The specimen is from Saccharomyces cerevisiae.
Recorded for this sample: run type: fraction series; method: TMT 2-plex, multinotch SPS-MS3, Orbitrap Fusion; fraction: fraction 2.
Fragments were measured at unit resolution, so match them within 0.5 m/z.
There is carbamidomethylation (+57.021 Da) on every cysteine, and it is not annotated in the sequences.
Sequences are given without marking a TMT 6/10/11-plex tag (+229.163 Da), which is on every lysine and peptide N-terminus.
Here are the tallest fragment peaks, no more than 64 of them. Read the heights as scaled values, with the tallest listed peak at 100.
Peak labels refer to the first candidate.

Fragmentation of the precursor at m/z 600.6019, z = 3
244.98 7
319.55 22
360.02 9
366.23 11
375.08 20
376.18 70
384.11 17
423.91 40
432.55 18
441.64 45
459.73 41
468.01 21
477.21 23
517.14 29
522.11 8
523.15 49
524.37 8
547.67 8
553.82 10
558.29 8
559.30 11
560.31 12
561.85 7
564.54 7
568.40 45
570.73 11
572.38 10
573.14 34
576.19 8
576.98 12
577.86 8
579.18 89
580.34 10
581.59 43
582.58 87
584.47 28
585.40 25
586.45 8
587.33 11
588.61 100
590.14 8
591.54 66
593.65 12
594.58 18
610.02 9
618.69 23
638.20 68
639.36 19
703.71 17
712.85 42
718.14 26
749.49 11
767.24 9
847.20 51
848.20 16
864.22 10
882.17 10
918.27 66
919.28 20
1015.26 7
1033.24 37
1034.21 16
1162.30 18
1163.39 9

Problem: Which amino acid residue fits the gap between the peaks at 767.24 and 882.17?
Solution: A gap of 114.93 fits aspartate (D), residue mass 115.03.

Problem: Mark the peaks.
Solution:
* 376.18 = y1 +K
* 523.15 = y2 +M(+15.99)
* 638.20 = y3 +D
* 319.55 = y3^2
* 767.24 = y4 +E
* 384.11 = y4^2
* 882.17 = y5 +D
* 441.64 = y5^2
* 477.21 = y6^2 +A
* 718.14 = b4
* 847.20 = b5 +E
* 423.91 = b5^2
* 918.27 = b6 +A
* 459.73 = b6^2
* 1033.24 = b7 +D
* 517.14 = b7^2
* 1162.30 = b8 +E
* 581.59 = b8^2
* 712.85 = b10^2 +DM(+15.99)
* 864.22 = y5-18
* 432.55 = y5-18^2
* 1015.26 = b7-18
* 703.71 = b10-18^2
* 594.58 = precursor-18^3
* 848.20 = b5+i
* 919.28 = b6+i
* 1034.21 = b7+i
* 1163.39 = b8+i

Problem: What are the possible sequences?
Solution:
#1 DEDEEADEDM(+15.99)K 0.99

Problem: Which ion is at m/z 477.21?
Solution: m/z 477.21 is due to y6^2, that is, the last 6 residues (ADEDMK), charge 2+.

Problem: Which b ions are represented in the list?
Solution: b4, b5, b6, b7, b8 and b10.

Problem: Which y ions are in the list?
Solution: y1, y2, y3, y4, y5 and y6.